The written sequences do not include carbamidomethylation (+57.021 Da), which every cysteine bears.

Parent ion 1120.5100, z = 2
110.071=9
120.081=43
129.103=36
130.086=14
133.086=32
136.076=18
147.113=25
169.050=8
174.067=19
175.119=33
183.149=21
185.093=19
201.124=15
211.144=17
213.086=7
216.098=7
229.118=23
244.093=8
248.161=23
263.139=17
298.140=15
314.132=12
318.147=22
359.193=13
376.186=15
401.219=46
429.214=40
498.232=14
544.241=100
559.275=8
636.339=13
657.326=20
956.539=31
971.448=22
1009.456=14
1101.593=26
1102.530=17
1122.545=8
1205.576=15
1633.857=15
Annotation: y1 at 147.113, y2 at 248.161, y5 at 636.339, y8 at 1009.456, y9 at 1122.545, b4 at 429.214, b5 at 544.241, b6 at 657.326, b9 at 971.448, y1-H2O at 129.103, y1-NH3 at 130.086, y3-NH3 at 359.193, y10-CH4SO at 1205.576, a4 at 401.219, FLD internal at 376.186, immonium F at 120.081
Best hit: [-17.0265]-QGFLDLDQAM[+15.9949]LEEDM[+15.9949]LQTK [0.99]
Modifications: cyclisation to pyroglutamate on the N-terminus, oxidation on M10 and oxidation on M15 | Formula: C95H150N22O36S2 | Precursor error: +1.3 ppm | Cleavages seen: 9 of 18 | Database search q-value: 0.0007 | Precursor neutral mass: 2239.005 Da

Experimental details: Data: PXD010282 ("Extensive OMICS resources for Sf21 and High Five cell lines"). Species listed for the study: Spodoptera frugiperda and Trichoplusia ni. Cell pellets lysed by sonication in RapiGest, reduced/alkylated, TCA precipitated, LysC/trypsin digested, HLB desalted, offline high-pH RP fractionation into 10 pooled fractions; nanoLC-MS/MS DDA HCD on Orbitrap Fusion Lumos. Sample conditions: strain: Sf21; material: cells; extract: tryptic peptides, high pH reversed-phase prefractionated; method: MaxQuant Andromeda peak list, HCD FTMS. Proteins were cut into peptides with trypsin. Fragments with a clear isotope pattern were recalculated as singly charged ions.